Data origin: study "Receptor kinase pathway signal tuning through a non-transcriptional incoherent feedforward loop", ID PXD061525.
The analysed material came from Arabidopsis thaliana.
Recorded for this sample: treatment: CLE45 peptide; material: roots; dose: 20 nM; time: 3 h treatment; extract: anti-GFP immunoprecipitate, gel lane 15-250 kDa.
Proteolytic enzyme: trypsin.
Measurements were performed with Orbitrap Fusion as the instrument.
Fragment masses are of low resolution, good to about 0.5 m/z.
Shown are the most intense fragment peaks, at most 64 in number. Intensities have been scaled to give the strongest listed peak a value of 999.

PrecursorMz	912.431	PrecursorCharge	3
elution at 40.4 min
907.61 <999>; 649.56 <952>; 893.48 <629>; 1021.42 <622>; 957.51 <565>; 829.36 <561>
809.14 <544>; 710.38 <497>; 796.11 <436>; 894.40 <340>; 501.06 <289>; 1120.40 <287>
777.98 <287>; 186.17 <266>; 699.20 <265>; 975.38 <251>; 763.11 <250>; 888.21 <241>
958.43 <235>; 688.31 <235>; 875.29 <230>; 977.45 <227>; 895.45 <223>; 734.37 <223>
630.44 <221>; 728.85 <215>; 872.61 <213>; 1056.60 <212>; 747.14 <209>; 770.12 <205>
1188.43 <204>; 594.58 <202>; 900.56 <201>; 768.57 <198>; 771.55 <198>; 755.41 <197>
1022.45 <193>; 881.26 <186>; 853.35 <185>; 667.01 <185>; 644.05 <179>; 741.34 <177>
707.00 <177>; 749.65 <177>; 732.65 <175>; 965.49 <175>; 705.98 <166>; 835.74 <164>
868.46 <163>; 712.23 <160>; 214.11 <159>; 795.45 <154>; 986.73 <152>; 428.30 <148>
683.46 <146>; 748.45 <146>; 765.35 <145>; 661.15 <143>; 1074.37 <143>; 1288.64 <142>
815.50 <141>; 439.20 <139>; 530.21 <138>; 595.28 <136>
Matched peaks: 796.11 is y7 | 893.48 is y8 | 1021.42 is y10 | 1120.40 is y11 | 214.11 is b2 | 748.45 is b7 | 977.45 is b9 | 1074.37 is b10 | 1188.43 is b11 | 875.29 is y8-H2O | 186.17 is a2 | 894.40 is y8 13C | 1022.45 is y10 13C
Ranking: {"NVGSFDKNDPNVGTGLVGAPAC(+57.02)GDVM(+15.99)K": "90%"}
Modifications: carbamidomethylation on C22 and oxidation on M26 | Elemental formula: C114H183N33O41S2 | Calculated monoisotopic mass: 2734.2691 Da | Intensity explained: 23% | Backbone bonds with an ion: 9 of 26 | Precursor neutral mass: 2734.271 Da | Order taken from the database: N1-V2, G3-K7, N8-D9, V12-L16, G18-A19, A21-K27